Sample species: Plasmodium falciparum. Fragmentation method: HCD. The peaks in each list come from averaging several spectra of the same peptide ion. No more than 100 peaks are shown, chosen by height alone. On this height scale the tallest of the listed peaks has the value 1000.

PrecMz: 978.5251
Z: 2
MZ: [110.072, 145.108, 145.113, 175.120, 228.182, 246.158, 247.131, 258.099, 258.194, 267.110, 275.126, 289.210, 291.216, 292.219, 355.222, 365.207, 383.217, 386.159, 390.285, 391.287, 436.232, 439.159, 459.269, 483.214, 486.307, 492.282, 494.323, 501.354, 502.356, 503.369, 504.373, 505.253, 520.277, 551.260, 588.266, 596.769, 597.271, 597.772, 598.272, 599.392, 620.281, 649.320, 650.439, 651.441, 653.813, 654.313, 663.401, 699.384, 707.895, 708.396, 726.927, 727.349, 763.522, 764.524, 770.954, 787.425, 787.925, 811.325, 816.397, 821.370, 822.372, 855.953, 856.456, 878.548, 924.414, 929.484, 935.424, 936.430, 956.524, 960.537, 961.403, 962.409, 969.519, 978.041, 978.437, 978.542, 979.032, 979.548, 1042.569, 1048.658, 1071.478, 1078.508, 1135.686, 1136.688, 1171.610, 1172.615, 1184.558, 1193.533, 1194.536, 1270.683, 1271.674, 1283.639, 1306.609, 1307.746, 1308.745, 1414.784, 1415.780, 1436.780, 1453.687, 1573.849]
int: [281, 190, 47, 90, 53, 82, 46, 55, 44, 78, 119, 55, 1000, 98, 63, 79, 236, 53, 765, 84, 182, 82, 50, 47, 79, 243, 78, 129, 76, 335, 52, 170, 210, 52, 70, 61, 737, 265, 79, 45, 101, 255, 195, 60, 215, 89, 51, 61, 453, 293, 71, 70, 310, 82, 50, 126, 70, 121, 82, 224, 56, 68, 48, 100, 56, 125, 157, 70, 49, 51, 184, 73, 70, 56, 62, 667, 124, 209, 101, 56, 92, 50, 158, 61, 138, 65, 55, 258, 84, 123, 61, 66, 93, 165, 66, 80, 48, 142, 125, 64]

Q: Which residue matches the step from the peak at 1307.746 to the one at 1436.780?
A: The gap equals 129.034 and corresponds to glutamate (E), which has a residue mass of 129.043.

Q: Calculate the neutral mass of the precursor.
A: 1955.036 Da, from (m/z − 1.00728) × 2.

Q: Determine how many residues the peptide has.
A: 15 residues.

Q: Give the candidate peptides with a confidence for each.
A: (itraq4)-THHEGDSGLDLFIVK(itraq4)
Reliability: 99%

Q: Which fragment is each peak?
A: 110.072 is imm H, 145.108 is whole tag, 246.158 is b1, 247.131 is int(HH-CO), 267.110 is int(HE), 275.126 is int(HH), 291.216 is y1, 292.219 is y1 13C, 355.222 is a2, 365.207 is b2-H2O, 383.217 is b2, 390.285 is y2, 391.287 is y2 13C, 439.159 is int(HEGD), 483.214 is b8^2+, 492.282 is a3, 503.369 is y3, 504.373 is y3 13C, 520.277 is b3, 588.266 is b10-H2O^2+, 597.271 is b10^2+, 597.772 is b10^2+ 13C, 598.272 is b10^2+ 13C2, 649.320 is b4, 650.439 is y4, 651.441 is y4 13C, 653.813 is b11^2+, 654.313 is b11^2+ 13C, 727.349 is b12^2+, 763.522 is y5, 764.524 is y5 13C, 787.425 is y13^2+, 787.925 is y13^2+ 13C, 821.370 is b6, 822.372 is b6 13C, 855.953 is y14^2+, 856.456 is y14^2+ 13C, 878.548 is y6, 969.519 is prec-H2O^2+, 978.542 is prec^2+, 979.032 is prec^2+ 13C, 979.548 is prec^2+ 13C2, 1048.658 is y8, 1078.508 is b9, 1135.686 is y9, 1136.688 is y9 13C, 1193.533 is b10, 1194.536 is b10 13C, 1306.609 is b11, 1307.746 is y11, 1308.745 is y11 13C, 1436.780 is y12, 1453.687 is b12, 1573.849 is y13

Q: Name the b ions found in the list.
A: b1, b2, b3, b4, b6, b8, b9, b10, b11 and b12.

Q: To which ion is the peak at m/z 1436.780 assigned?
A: The signal at m/z 1436.780 corresponds to y12, namely the last 12 residues (EGDSGLDLFIVK), charge 1+.

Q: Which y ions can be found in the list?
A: y1, y2, y3, y4, y5, y6, y8, y9, y11, y12, y13 and y14.